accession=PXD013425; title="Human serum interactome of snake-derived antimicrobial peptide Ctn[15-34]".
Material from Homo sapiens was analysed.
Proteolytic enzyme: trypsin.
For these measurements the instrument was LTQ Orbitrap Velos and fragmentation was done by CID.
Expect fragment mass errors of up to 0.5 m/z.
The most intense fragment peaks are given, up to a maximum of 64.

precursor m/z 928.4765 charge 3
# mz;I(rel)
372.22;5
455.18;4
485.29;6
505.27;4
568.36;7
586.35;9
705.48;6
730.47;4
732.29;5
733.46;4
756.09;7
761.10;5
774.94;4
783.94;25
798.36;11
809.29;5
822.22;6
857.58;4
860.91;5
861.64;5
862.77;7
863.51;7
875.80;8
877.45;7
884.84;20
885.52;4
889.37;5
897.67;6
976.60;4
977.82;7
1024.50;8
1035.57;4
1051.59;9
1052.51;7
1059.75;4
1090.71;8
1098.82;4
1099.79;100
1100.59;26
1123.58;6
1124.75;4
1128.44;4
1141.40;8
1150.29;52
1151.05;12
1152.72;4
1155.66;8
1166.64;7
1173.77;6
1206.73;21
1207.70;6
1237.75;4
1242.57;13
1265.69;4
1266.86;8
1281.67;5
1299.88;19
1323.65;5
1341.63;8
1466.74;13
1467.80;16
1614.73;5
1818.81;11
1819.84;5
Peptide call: GKWLTPFDPVFTEVDTFHLDKYK, confident, 99%
Modifications: none | Elemental formula: C134H191N29O36 | Cleavages seen: 12 of 22 | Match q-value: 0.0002 | Source protein: Protein Z-dependent protease inhibitor (SERPINA10, Q9UK55) | Protein positions: 240-262 | Organism: Homo sapiens | Observed mass: 2782.408 Da | Residues the ladder does not order: G1-K2, P6-F7, D8-V10, F11-E13, T16-H18, L19-D20, Y22-K23
Identified fragments:
y8 1051.59
y9 1166.64
y10 1265.69
y13^2+ 822.22
y16^2+ 977.82
y18^2+ 1099.79
y19^2+ 1150.29
y20^2+ 1206.73
y21^2+ 1299.88
b3 372.22
b4 485.29
b5 586.35
b18^2+ 1059.75
b20^2+ 1173.77
b21^2+ 1237.75
y18-H2O^2+ 1090.71
b5-H2O 568.36
b9-H2O 1024.50
b10-H2O 1123.58
y8 isotope 1052.51
b10-H2O isotope 1124.75